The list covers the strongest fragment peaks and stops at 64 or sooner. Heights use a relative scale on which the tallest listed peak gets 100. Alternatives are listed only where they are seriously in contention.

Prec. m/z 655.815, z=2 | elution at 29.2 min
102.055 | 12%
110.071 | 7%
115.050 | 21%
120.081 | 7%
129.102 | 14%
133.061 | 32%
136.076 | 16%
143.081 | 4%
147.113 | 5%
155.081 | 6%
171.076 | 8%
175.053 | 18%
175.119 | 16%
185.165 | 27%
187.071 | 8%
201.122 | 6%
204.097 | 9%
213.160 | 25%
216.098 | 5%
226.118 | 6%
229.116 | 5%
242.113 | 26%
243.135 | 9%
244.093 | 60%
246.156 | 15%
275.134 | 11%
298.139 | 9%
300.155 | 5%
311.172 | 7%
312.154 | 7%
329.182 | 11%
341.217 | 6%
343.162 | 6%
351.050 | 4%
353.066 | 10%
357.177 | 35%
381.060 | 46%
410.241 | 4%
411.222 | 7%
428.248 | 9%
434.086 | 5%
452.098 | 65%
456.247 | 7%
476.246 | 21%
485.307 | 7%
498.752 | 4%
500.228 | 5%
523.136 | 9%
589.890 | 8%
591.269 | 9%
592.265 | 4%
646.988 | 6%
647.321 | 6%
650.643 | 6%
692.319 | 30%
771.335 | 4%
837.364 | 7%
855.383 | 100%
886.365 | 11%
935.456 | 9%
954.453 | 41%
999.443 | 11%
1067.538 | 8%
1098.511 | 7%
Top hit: GGELVYTDTEAR
P(correct): 99%
Formula: C55H87N15O22
Theoretical neutral mass: 1309.6150 Da
Share of listed intensity explained: 52%
Cleavages seen: 9 of 11
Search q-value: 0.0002
Neutral mass: 1309.615 Da
Stretches of unproven order: T9-E10
Peak labels:
mz,ion
102.06,immonium E
115.05,b2
136.08,immonium Y
175.12,y1
185.17,internal LV-CO
187.07,internal GE
213.16,internal LV
216.10,a3
243.14,internal EL
244.09,b3
246.16,y2
300.16,internal GEL
329.18,a4
357.18,b4
428.25,a5
456.25,b5
476.25,y4
591.27,y5
692.32,y6
855.38,y7
954.45,y8
1067.54,y9

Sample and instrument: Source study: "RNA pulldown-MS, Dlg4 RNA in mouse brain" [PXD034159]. The sample comes from Mus musculus. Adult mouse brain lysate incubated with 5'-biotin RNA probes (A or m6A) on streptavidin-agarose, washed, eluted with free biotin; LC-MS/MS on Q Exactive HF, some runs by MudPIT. The sample: material: brain lysate; extract: RNA pulldown eluate (biotin elution). Peptides were generated by digestion with trypsin. Acquired on Q Exactive HF.